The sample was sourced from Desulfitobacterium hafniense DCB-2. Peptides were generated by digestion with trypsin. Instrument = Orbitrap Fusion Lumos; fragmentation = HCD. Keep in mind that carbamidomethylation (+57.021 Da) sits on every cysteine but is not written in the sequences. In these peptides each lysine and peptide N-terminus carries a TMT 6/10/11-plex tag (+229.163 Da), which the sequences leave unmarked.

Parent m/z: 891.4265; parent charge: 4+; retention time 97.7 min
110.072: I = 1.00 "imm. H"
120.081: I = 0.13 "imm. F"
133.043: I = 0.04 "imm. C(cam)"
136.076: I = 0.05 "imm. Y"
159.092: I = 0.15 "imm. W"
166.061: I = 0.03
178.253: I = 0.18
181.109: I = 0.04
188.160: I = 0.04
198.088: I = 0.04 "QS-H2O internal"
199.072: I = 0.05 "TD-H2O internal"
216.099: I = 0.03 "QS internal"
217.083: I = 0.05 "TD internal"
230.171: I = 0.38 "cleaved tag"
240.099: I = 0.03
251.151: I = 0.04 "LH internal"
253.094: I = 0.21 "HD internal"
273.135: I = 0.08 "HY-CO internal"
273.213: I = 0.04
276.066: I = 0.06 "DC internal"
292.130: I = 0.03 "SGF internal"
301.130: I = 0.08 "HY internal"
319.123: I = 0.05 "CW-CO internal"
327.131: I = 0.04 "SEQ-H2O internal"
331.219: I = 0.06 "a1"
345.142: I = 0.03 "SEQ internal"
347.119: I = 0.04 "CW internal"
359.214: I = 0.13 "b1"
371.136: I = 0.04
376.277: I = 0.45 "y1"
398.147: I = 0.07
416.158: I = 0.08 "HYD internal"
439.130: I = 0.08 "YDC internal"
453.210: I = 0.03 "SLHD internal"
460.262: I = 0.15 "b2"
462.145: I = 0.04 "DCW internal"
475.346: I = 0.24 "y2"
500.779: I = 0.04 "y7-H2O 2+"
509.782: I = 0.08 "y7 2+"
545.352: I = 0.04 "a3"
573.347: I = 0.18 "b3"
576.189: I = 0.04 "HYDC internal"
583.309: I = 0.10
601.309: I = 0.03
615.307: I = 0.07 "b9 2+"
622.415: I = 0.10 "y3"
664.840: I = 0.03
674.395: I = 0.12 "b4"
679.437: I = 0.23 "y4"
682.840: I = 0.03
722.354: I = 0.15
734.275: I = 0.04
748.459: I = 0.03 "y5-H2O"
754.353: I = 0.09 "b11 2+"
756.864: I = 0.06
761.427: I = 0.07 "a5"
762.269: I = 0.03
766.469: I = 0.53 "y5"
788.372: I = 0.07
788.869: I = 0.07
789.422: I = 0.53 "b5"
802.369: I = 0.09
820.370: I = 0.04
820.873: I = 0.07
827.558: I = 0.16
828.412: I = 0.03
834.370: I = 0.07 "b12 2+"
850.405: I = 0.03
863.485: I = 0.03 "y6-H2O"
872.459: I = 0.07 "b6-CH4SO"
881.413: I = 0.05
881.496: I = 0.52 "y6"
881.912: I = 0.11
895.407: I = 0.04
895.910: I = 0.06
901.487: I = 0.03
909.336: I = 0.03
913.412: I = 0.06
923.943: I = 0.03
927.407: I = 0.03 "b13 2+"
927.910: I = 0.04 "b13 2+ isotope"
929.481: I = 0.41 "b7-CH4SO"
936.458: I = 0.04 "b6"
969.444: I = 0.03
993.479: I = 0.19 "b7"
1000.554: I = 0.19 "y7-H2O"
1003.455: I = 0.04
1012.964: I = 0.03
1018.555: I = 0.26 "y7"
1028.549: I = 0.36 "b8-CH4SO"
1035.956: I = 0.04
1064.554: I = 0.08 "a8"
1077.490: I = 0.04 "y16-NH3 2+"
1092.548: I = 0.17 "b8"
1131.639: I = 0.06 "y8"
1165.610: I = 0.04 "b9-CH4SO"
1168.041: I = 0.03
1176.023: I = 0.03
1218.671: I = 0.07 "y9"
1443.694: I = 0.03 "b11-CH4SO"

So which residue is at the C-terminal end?
Lysine, i.e. K.

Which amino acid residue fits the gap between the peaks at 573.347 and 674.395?
The distance between the peaks is 101.048, which fits the residue mass of threonine (T), 101.048.

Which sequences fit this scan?
- ETLTDM(+15.99)GVHYDCWFSEQSLHDSGFVK, 0.99

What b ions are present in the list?
b1, b2, b3, b4, b5, b6, b7, b8, b9, b11, b12 and b13.